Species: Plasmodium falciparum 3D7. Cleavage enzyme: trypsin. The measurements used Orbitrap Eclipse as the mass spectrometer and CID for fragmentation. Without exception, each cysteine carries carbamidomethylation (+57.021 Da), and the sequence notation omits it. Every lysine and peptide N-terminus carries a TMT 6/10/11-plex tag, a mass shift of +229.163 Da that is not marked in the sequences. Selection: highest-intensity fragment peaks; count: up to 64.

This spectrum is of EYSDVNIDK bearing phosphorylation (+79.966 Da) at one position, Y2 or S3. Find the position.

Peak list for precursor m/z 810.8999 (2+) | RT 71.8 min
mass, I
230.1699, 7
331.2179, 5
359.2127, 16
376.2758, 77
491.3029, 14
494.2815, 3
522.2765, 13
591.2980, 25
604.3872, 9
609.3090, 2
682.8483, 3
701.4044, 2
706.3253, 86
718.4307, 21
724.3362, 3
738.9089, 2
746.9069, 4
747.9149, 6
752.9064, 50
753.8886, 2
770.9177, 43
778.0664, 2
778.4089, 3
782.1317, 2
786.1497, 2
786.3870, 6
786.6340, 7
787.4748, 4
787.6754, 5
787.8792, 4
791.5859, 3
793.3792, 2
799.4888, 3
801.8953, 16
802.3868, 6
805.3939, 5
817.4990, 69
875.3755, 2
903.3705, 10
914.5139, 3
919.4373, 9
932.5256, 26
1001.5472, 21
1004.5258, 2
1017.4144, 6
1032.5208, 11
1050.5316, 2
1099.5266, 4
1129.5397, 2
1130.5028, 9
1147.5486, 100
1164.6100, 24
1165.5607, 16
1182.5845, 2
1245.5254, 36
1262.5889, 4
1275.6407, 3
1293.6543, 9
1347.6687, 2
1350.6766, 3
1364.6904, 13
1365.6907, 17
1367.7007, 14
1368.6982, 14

The modified site is S3, giving EYS[Phospho]DVNIDK. Localization to S3 is in line with b2 at 522.2765 and y7 at 1099.5266; localization to Y2 is not.

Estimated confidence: confident, 99%
Fragment matches:
* 1147.5486 = b8-H3PO4
* 706.3253 = b4-H3PO4
* 376.2758 = y1
* 817.4990 = y5
* 1245.5254 = b8
* 932.5256 = y6
* 591.2980 = b3-H3PO4
* 1164.6100 = y8-H3PO4
* 1001.5472 = y7-H3PO4
* 718.4307 = y4
* 801.8953 = p-H2O²⁺
* 359.2127 = b1
* 491.3029 = y2
* 522.2765 = b2
* 1032.5208 = b7-H3PO4
* 903.3705 = b5
* 604.3872 = y3
* 919.4373 = b6-H3PO4
* 1130.5028 = b7
* 230.1699 = cleaved tag
* 1017.4144 = b6
* 802.3868 = p-NH3²⁺
* 805.3939 = b5-H3PO4
* 331.2179 = a1
* 1099.5266 = y7
* 1262.5889 = y8
* 494.2815 = a2
* 799.4888 = y5-H2O
* 914.5139 = y6-H2O
* 701.4044 = y4-NH3
* 875.3755 = a5